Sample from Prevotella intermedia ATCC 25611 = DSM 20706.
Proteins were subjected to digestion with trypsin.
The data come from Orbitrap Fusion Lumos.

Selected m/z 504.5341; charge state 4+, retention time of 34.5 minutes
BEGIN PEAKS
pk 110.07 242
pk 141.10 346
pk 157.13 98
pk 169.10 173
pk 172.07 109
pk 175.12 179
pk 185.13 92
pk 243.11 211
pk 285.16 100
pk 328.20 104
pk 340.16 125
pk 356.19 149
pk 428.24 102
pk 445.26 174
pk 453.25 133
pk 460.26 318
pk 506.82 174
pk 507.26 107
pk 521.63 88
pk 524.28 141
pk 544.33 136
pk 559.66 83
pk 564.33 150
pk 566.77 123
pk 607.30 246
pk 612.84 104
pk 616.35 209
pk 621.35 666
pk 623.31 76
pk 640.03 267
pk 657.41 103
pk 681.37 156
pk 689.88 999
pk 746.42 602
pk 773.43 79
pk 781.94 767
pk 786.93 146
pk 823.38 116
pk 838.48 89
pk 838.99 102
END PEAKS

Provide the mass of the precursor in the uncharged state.
(m/z − 1.00728) × 4 = 2014.107 Da.

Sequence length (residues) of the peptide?
The peptide is 19 residues long.

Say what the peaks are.
175.12 = y1; 445.26 = y4; 544.33 = y5; 657.41 = y6; 506.82 = y9++; 564.33 = y10++; 621.35 = y11++; 689.88 = y12++; 460.26 = y12+++; 746.42 = y13++; 781.94 = y14++; 521.63 = y14+++; 838.48 = y15++; 616.35 = y17+++; 640.03 = y18+++; 169.10 = b2; 340.16 = b4; 453.25 = b5; 524.28 = b6; 566.77 = b11++; 623.31 = b12++; 428.24 = y4-NH3; 612.84 = y11-NH3++; 681.37 = y12-NH3++; 773.43 = y14-NH3++; 507.26 = b6-NH3; 141.10 = a2; 157.13 = internal-IA-CO; 172.07 = internal-GN; 185.13 = internal-IA; 243.11 = internal-AGN; 285.16 = internal-GNI; 356.19 = internal-AGNI; 110.07 = immonium H; 838.99 = y15++ 13C

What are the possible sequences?
1. PAGNIAIHNDELILVGGRR, firm